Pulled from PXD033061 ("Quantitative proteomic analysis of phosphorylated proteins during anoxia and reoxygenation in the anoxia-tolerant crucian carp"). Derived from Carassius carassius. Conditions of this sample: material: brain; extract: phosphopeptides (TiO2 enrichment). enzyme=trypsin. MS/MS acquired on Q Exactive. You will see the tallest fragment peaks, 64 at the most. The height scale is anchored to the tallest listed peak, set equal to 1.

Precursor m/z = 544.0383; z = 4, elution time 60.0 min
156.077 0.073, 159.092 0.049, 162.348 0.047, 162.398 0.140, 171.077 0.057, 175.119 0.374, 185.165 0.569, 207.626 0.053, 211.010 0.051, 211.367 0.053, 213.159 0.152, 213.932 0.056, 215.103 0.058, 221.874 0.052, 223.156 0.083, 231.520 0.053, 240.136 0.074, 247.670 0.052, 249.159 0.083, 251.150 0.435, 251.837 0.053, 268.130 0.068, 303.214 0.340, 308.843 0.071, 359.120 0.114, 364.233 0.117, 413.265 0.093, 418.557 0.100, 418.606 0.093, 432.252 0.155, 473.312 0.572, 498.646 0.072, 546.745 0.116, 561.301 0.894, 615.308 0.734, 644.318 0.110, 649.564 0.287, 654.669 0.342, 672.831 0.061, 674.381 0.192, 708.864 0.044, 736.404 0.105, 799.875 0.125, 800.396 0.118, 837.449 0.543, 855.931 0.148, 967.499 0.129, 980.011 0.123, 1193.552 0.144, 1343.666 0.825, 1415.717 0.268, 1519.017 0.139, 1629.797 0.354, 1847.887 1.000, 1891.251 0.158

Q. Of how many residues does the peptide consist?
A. Its length is 17 residues.

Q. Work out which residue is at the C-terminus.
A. R (arginine).

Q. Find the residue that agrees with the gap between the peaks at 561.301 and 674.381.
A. The match is leucine or isoleucine (L/I): gap 113.080, residue mass 113.084.

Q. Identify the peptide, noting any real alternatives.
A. VILHLKEDQMEYIEEKR
Match probability: 99%
Next best: none

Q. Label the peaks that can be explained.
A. y1 at 175.119, y2 at 303.214, y3 at 432.252, y4 at 561.301, y5 at 674.381, y6 at 837.449, y13^2+ at 855.931, y14 at 1847.887, b2 at 213.159, y3-H2O^2+ at 207.626, a2 at 185.165, int ILH at 364.233

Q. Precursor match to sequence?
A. Calculated m/z: 544.0385; error: -0.4 ppm.